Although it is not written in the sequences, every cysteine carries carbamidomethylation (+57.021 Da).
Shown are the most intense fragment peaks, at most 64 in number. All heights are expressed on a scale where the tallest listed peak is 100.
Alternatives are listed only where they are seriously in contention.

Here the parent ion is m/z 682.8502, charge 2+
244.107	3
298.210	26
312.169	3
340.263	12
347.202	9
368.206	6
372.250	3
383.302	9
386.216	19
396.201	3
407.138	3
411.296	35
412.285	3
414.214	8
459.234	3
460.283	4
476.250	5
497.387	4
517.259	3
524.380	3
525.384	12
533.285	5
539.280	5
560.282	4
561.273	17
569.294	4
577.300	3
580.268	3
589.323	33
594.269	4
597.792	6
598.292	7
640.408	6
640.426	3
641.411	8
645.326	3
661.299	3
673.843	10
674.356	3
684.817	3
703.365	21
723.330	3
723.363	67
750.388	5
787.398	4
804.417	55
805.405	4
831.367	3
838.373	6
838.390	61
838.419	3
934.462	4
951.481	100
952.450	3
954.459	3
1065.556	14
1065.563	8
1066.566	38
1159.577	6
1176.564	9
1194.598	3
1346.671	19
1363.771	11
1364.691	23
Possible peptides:
#1 GLGWFTNELATR | 0.99
Calculated monoisotopic mass: 1363.6884 Da
Precursor error: -1.9 ppm
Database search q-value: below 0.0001
Source protein: Sulfite reductase (NADPH) (Amuc_1294, B2URN3)
Species: Akkermansia muciniphila
Measured neutral mass: 1363.686 Da
Residues whose order the peaks leave open: G1-L2, A10-R12
Peak identities: 347.202 [y3+ +ATR]; 460.283 [y4+ +L]; 589.323 [y5+ +E]; 703.365 [y6+ +N]; 804.417 [y7+ +T]; 951.481 [y8+ +F]; 476.250 [y8++]; 569.294 [y9++ +W]; 1194.598 [y10+ +G]; 597.792 [y10++]; 414.214 [b4+]; 561.273 [b5+ +F]; 787.398 [y7-NH3+]; 934.462 [y8-NH3+]; 560.282 [y9-H2O++]; 1176.564 [y10-H2O+]; 645.326 [y11-H2O++]; 396.201 [b4-H2O+]; 386.216 [a4+]; 533.285 [a5+]; 673.843 [precursor-H2O++]; 1364.691 [precursor+]; 598.292 [y10++ isotope]
Another precursor seems to contribute: LAILLDPSSSAFK [z=2] - 298.210 [b3+]; 411.296 [b4+]; 524.380 [b5+]; 539.280 [y5+]; 723.363 [y7+]; 838.390 [y8+]

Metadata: Biological source: Akkermansia muciniphila ATCC BAA-835. Proteolysis was carried out with trypsin. Spectra from timsTOF Pro.